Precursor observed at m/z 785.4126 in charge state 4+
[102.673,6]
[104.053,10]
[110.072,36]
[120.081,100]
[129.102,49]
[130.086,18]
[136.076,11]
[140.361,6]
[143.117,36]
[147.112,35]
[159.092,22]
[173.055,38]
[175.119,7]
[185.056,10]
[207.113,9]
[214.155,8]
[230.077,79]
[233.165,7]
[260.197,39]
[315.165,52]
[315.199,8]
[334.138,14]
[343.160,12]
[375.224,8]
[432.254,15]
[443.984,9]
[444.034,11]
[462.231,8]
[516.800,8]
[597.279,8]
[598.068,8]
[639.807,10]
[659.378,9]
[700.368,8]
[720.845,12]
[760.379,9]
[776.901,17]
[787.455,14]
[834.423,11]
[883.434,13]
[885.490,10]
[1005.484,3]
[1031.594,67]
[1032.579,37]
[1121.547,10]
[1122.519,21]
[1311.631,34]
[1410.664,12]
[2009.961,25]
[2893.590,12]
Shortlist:
1) N(deam)GGIFVDIIRDEAHDAGLNVPFKGNIDLK, probable
Molecular formula: C140H220N38O44; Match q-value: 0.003; From protein: Tyrosine phenol-lyase (tpl, A0A0B7GY79); Residues the ladder does not order: N1-G2, F5-V20, P21-K23, G24-I26
Peak labels:
  110.07 imm H
  120.08 imm F
  129.10 y1-H2O+
  130.09 y1-NH3+
  147.11 y1+
  173.06 b2+
  230.08 b3+
  260.20 y2+
  315.17 a4+
  343.16 b4+
  375.22 y3+
  659.38 y6+
  1031.59 y9+

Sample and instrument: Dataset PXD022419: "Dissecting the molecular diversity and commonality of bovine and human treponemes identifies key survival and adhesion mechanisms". Experimental condition: material: cell pellet. Peptides were produced with trypsin as the protease. The measurements were made on Q Exactive.